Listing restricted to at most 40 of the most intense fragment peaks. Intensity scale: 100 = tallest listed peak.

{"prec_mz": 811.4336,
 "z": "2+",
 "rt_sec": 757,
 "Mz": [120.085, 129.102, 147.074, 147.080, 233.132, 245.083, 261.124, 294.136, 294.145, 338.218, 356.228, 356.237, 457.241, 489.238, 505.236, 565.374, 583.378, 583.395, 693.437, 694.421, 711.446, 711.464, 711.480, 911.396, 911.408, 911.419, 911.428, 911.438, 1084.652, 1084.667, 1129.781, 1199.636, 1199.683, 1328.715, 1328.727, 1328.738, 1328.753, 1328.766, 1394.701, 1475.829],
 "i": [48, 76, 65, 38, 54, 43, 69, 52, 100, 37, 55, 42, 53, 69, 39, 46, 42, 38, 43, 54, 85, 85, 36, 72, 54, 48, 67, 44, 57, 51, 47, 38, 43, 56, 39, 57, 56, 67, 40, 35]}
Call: VKQKVQPYLDEFQ
Reliability: confident, 99%
PTMs: none
Chemical formula: C75H116N18O22
Calculated monoisotopic mass: 1620.8512 Da
Share of listed intensity explained: 39%
Backbone bonds with an ion: 8 of 12
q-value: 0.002
Organism: Bos taurus
Observed mass: 1620.853 Da
Order not fixed by the main ion series: V1-K2, K4-V5, P7-L9
Identified fragments: y2+ 294.145; b6+ 711.446; int(PYLD) 489.238; y1+ 147.074; b9+ 1084.652; b11+ 1328.715; b3+ 356.228; b6-NH3+ 694.421; y7+ 911.419; b5-H2O+ 565.374; b10+ 1199.683; b6-H2O+ 693.437; y11+ 1394.701; b5+ 583.395; b3-H2O+ 338.218

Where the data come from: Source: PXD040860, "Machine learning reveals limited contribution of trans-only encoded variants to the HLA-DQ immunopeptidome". Organism(s): Homo sapiens. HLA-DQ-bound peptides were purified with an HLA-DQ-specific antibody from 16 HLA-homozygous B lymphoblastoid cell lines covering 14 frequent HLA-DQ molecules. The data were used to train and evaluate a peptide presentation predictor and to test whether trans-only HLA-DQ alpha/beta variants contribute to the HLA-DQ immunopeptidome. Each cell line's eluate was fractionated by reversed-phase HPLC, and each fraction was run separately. Protease: none. Instrument: TripleTOF 5600.